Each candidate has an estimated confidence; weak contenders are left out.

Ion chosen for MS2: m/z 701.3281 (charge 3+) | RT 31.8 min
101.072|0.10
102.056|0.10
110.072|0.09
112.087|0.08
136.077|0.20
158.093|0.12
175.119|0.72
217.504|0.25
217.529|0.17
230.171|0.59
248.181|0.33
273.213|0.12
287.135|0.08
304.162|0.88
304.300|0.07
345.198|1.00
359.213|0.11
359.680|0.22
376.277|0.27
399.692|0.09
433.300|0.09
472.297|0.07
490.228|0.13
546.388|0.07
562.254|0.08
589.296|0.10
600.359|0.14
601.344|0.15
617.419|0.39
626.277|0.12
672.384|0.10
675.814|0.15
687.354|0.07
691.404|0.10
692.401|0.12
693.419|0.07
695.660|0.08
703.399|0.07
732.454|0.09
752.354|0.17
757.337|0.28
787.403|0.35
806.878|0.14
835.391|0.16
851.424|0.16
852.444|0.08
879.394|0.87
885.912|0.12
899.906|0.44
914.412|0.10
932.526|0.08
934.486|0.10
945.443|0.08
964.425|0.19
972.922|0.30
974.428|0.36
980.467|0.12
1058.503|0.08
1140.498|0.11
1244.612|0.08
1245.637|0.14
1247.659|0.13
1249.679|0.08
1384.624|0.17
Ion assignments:
* 175.12 = y1 +R
* 304.16 = y2 +E
* 490.23 = y4 +GE
* 589.30 = y5 +V
* 752.35 = y6 +Y
* 851.42 = y7 +V
* 980.47 = y8 +E
* 1140.50 = y9 +C[Carbamidomethyl]
* 1384.62 = y11 +PF
* 879.39 = y14++ +GC[Carbamidomethyl]R
* 345.20 = b1 +[TMT6plex]-N[Deamidated]
* 562.25 = b3 +GC[Carbamidomethyl]
* 359.68 = b4++ +R
* 626.28 = b8++
* 675.81 = b9++ +V
* 757.34 = b10++ +Y
* 806.88 = b11++ +V
* 835.39 = b12++ +G
* 899.91 = b13++ +E
* 964.43 = b14++ +E
* 158.09 = y1-NH3
* 287.14 = y2-NH3
* 399.69 = b5-NH3++
* 945.44 = b6-NH3
* 695.66 = p-NH3+++
* 102.06 = imm(E)
* 112.09 = imm(R-NH3)
* 136.08 = imm(Y)
* 230.17 = whole tag
Top candidate: [TMT6plex]-N[Deamidated]GC[Carbamidomethyl]RPFC[Carbamidomethyl]EVYVGEER (0.99)
Elemental formula: C86[13C]4H137N24[15N]O29S2 | Calculated monoisotopic mass: 2100.9560 Da | Share of listed intensity explained: 60% | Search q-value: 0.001 | Taxon: Rattus norvegicus | Neutral mass: 2100.962 Da | Order not fixed by the main ion series: G2-C3, P5-F6

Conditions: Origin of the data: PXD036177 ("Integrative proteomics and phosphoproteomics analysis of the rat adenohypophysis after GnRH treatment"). Sample source (organism): Rattus norvegicus. Sample details: material: adenohypophysis; multiplexed conditions: negative control and GnRH (gonadorelin) treated. For digestion, trypsin was used. The instrument in this experiment was Q Exactive HF; ions were fragmented by HCD.